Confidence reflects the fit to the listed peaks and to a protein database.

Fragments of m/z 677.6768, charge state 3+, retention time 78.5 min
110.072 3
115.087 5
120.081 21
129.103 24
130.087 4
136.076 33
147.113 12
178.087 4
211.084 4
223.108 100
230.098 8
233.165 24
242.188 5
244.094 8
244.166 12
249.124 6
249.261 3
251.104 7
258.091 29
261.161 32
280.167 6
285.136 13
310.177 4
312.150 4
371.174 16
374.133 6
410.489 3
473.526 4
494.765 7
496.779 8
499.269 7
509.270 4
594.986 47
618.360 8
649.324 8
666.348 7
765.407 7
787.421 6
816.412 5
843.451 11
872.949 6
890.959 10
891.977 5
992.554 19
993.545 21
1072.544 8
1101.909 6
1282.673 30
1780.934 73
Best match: SYPC(cam)LKPLGSYVQDLYK (very likely)
Error: -4.8 ppm; Matched intensity: 53%; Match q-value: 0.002; Source protein: Dynein heavy chain at 62B (Dhc62B, Q7KVA7); Organism: Drosophila melanogaster; Neutral mass: 2030.009 Da
Marked peaks:
147.11 y(1)
310.18 y(2)
666.35 y(5)
1282.67 y(11)
1780.93 y(15)
251.10 b(2)
129.10 y(1)-18
130.09 y(1)-17
649.32 y(5)-17
223.11 a(2)
230.10 internal PC(cam)-28
242.19 internal LK
244.09 internal QD
258.09 internal PC(cam)
371.17 internal PC(cam)L
499.27 internal PC(cam)LK
136.08 imm(Y)

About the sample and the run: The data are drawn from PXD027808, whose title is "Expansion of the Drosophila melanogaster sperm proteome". The sample was taken from Drosophila melanogaster. Sample details: strain: w1118; material: sperm from seminal vesicles; time: 7 days old; medium: cornmeal medium. Proteolytic enzyme: trypsin. MS instrument: Q Exactive.